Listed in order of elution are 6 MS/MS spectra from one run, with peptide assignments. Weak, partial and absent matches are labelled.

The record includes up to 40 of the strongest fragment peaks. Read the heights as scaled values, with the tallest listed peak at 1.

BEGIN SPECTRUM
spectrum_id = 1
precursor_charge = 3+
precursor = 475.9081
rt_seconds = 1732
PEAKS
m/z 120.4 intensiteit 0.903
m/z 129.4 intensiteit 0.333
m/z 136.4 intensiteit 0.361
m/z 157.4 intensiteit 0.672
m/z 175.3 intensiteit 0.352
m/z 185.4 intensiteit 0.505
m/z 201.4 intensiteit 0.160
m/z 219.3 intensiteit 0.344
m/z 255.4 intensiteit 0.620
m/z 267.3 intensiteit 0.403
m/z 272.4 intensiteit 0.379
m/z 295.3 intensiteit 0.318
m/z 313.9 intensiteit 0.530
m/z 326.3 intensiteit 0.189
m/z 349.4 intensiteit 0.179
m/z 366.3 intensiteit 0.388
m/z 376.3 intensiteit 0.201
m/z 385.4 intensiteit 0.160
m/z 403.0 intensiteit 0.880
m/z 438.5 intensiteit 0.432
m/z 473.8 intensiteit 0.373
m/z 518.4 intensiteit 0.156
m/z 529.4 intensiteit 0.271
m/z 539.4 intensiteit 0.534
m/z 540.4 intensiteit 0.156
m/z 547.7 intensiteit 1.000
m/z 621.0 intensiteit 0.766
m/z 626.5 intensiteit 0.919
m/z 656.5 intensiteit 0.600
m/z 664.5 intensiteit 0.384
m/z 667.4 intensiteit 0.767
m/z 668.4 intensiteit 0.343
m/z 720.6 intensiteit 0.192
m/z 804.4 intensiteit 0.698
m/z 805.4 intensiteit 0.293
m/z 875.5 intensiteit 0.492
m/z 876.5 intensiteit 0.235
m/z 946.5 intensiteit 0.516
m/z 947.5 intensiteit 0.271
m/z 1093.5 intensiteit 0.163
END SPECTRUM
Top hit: IAFFAAHQYSNR via the M+1 peak
Est. probability: 99%
Modifications: none | Share of listed intensity explained: 52%
Identified fragments:
y1	175.3
y3	376.3
y4	539.4
y5	667.4
y6	804.4
y6++	403.0
y7	875.5
y7++	438.5
y8	946.5
y8++	473.8
y9	1093.5
y9++	547.7
y10++	621.0
y11++	656.5
y4 13C	540.4
y5 13C	668.4
y6 13C	805.4
y7 13C	876.5
y8 13C	947.5

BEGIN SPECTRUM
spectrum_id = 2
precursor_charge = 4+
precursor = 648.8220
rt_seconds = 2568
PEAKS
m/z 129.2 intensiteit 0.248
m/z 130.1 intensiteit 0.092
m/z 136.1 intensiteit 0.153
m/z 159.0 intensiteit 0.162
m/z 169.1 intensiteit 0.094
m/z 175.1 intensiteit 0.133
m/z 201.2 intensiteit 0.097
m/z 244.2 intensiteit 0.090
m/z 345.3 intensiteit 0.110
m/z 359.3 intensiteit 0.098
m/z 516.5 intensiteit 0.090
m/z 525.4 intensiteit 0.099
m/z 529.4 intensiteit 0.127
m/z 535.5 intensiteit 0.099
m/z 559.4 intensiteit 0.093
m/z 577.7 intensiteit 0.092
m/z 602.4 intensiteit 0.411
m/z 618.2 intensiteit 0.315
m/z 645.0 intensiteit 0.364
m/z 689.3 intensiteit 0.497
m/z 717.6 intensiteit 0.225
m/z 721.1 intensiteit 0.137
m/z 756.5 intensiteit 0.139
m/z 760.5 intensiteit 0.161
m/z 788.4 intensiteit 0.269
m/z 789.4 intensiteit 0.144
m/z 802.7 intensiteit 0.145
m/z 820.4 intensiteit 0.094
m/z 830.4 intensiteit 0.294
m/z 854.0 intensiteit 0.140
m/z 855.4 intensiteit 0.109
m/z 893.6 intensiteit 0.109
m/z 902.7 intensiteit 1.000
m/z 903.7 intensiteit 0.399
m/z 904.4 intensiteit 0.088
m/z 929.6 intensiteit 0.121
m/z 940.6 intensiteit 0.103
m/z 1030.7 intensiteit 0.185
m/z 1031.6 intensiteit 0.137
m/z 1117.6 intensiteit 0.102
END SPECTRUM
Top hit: RAGAFDAVPCYHWSAGGKGSVDLAR via the M+1 peak
Est. probability: 99%
Modifications: none | Share of listed intensity explained: 72%
Identified fragments:
y1	175.1
y3	359.3
y7	717.6
y11	1030.7
y12	1117.6
y12++	559.4
y14++	721.1
y15++	802.7
y15+++	535.5
y16++	854.0
y17+++	602.4
b6	618.2
b7	689.3
b7++	345.3
b8	788.4
b12++	645.0
y17-H2O++	893.6
a1	129.2
a8	760.5
y17++ or y9	902.7
Imm-Y	136.1
Imm-W	159.0
b8 13C	789.4
y11 13C	1031.6

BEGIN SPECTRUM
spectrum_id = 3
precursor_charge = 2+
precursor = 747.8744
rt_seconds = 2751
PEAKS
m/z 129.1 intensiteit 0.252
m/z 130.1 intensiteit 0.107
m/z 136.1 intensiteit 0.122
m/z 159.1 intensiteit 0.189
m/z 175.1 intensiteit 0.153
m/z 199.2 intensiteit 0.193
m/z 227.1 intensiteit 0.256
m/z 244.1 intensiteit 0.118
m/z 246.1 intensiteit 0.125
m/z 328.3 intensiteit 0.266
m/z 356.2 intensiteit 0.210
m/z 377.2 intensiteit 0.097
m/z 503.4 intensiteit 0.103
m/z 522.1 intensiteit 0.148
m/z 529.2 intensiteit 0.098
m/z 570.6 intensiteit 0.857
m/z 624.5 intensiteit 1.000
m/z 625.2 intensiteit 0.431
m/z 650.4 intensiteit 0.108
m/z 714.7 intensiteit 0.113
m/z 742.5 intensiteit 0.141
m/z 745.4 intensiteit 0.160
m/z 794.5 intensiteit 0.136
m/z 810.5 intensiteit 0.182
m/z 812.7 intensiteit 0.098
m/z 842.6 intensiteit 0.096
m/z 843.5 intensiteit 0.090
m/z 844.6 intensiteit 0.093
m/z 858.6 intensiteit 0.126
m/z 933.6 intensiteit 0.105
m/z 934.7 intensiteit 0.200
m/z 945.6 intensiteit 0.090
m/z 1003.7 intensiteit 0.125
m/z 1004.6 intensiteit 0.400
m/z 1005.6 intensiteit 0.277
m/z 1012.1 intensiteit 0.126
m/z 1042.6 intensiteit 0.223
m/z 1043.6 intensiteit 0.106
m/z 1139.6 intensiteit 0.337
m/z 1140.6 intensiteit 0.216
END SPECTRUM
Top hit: PEEPPSLEELQAR
Est. probability: 99%
Modifications: none | Share of listed intensity explained: 42%
Identified fragments:
y1	175.1
y2	246.1
y6	745.4
y7	858.6
y8	945.6
y9	1042.6
y9++	522.1
y10	1139.6
y10++	570.6
b2	227.1
b3	356.2
a2	199.2
a3	328.3
y9 13C	1043.6
y10 13C	1140.6

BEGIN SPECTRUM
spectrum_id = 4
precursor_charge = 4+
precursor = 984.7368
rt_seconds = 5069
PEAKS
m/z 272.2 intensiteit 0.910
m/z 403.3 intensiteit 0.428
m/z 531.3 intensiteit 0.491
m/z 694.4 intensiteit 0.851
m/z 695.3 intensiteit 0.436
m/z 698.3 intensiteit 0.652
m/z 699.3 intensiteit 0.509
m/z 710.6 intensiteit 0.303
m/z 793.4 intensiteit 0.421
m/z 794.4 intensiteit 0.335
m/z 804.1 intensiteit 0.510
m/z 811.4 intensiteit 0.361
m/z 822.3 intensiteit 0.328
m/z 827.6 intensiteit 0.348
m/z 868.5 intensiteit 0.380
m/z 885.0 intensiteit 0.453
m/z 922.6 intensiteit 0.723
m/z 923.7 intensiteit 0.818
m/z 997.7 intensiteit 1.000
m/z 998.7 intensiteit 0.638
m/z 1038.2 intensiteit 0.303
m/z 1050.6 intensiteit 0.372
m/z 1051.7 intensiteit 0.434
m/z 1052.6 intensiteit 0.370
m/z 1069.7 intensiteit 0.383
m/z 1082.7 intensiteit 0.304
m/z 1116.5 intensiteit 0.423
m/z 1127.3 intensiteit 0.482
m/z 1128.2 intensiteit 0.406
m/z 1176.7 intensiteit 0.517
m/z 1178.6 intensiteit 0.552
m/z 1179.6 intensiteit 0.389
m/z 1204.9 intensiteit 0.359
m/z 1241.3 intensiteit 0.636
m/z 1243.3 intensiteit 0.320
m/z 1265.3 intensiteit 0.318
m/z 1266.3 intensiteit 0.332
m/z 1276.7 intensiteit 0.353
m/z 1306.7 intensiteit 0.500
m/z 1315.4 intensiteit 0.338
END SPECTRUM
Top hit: LKDINKVAEDLESEGLM[Oxidation]AEEVQAVQQQEVYGAMPR via the M+2 peak
Est. probability: 65%
Not ruled out: LKDIN[Deamidated]KVAEDLESEGLM[Oxidation]AEEVQAVQQQEVYGAMPR via the M+1 peak (20%)
A deamidated peptide is hard to tell from a heavier isotope of the unmodified one.
Identified fragments (best match):
y2	272.2
y3	403.3
y5	531.3
y6	694.4
y7	793.4
y8	922.6
y9	1050.6
y10	1178.6
y11	1306.7
b19++	1051.7
b20++	1116.5
b23++	1265.3
y6 13C	695.3
y10 13C	1179.6

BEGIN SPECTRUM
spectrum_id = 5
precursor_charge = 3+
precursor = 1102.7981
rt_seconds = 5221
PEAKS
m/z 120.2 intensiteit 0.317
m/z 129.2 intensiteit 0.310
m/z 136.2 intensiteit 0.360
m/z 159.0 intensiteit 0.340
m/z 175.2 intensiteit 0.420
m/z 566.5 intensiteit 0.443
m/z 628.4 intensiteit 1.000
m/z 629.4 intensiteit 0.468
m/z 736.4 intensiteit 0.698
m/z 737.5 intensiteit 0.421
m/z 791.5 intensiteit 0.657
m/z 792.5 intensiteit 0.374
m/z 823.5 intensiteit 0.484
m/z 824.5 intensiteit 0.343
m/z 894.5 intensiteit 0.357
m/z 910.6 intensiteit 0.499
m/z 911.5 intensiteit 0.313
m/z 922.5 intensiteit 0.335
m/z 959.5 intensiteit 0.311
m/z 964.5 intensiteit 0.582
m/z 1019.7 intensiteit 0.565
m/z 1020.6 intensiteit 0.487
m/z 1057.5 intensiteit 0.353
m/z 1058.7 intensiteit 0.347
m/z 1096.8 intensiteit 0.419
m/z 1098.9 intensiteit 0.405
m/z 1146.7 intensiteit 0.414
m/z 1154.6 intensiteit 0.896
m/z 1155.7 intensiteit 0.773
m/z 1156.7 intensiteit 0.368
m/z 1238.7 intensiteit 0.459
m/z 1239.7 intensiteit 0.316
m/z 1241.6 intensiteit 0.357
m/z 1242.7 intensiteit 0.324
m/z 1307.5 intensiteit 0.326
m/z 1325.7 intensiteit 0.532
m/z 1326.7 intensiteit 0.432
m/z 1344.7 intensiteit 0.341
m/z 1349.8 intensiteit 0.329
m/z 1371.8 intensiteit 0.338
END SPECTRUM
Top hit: FAFQDDSFDRENSSWECSPFSSPETSRF via the M+1 peak
Est. probability: 75%
Not ruled out: FAFQDDSFDREN[Deamidated]SSWECSPFSSPETSRF (15%)
A deamidated peptide is hard to tell from a heavier isotope of the unmodified one.
Identified fragments (best match):
y6	736.4
y7	823.5
y8	910.6
y9	1057.5
y10	1154.6
y11	1241.6
y12	1344.7
precursor-H2O+++	1096.8
Imm-F	120.2
Imm-W	159.0
y6 13C	737.5
y8 13C	911.5
y10 13C	1155.7
y11 13C	1242.7

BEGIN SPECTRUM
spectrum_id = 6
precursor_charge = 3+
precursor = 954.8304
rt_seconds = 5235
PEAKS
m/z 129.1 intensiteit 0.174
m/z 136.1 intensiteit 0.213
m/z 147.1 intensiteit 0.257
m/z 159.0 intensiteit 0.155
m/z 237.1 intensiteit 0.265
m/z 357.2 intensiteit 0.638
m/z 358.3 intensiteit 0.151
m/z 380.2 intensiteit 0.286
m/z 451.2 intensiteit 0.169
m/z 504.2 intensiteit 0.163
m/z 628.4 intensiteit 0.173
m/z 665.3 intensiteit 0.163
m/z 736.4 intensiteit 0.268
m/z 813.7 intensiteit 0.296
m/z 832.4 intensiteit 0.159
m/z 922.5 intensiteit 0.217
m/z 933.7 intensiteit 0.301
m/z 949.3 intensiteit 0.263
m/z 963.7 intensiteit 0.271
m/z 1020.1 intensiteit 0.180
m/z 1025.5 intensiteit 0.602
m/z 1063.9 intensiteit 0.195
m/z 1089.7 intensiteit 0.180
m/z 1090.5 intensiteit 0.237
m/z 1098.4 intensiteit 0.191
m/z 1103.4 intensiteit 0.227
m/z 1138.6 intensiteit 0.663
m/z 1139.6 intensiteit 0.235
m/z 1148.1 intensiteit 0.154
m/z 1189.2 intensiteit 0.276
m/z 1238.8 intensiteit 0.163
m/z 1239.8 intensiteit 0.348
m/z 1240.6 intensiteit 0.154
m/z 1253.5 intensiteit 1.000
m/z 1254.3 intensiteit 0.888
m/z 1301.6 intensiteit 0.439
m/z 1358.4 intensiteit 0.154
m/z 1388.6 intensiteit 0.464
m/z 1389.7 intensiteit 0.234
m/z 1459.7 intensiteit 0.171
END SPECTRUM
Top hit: AARDNEVRELVTGTLWNLSSYEPLK via the M+1 peak
Est. probability: 30%
Not ruled out: none of these (70%)
Identified fragments:
y1	147.1
y3	357.2
y6	736.4
y19++	1103.4
b15++	813.7
b17++	963.7
b18++	1020.1
b19++	1063.9
b23++	1301.6
b24++	1358.4
y1-H2O	129.1
b20-H2O++ or b20-NH3++	1098.4
b11 or b22++	1253.5
Imm-Y	136.1
Imm-W	159.0
y3 13C	358.3

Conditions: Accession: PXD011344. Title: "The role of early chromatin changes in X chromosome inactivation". Species of origin: Mus musculus. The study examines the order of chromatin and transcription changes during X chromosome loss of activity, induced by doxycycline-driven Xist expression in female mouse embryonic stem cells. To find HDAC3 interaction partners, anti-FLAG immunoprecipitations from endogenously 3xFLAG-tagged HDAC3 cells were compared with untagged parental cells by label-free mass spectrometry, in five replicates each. Sample details: strain: TX1072 female embryonic stem cell line or derived clone; material: embryonic stem cell nuclear extract; extract: anti-FLAG immunoprecipitation, on-bead digest. Protease for the digest: trypsin. Note that the data were acquired on Orbitrap Fusion with HCD fragmentation. Fragment tolerance: 0.5 m/z.